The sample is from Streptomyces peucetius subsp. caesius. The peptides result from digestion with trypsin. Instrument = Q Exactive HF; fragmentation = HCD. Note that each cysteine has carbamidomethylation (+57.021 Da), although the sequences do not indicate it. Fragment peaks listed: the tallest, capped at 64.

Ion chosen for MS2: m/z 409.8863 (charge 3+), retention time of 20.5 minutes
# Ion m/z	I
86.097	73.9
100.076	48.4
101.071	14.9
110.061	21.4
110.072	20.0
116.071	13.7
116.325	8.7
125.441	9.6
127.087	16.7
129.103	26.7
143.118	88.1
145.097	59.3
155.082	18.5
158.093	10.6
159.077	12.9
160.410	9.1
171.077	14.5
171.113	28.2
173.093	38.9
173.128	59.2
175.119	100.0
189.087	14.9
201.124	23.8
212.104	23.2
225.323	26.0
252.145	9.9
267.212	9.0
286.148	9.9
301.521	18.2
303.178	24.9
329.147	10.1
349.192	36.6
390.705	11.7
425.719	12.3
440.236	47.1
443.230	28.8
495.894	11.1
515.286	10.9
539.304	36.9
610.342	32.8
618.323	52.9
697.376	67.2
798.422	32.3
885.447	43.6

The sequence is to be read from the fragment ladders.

The 3+ precursor at m/z 409.8863 corresponds to a neutral mass of 1226.637 Da.

y series, read from the C-terminus, starting from water plus a proton (19.018):
y1 175.119: +156.101 = R
y2 303.178: +128.059 = Q
y3 440.236: +137.058 = H
y4 539.304: +99.068 = V
y5 610.342: +71.038 = A
y6 697.376: +87.034 = S
y7 798.422: +101.046 = T
y8 885.447: +87.025 = S
Taking the last y ion from MH+ leaves 342.20 = maybe R + W; order not shown

That gives [gap 342.20]STSAVHQR; these steps do not settle the rest.

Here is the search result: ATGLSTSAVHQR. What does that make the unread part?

The gap of 342.20 is ATGL, calculated 342.190.
Calculated mass 1226.637 Da; observed 1226.637 Da.

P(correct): 99%
Assignments:
imm(L/I) 86.097
imm(Q) 101.071
imm(H) 110.072
int(GL-CO) 143.118
a2 145.097
b2-H2O 155.082
y1-NH3 158.093
int(TG) 159.077
int(ST-H2O) 171.077
int(GL) 171.113
b2 173.093
int(LS-CO) 173.128
y1 175.119
int(ST) 189.087
int(LS) 201.124
b3-H2O 212.104
y2-NH3 286.148
y2 303.178
y6^2 349.192
y7-H2O^2 390.705
y3 440.236
y8^2 443.230
y4 539.304
y5 610.342
y6 697.376
y7 798.422
y8 885.447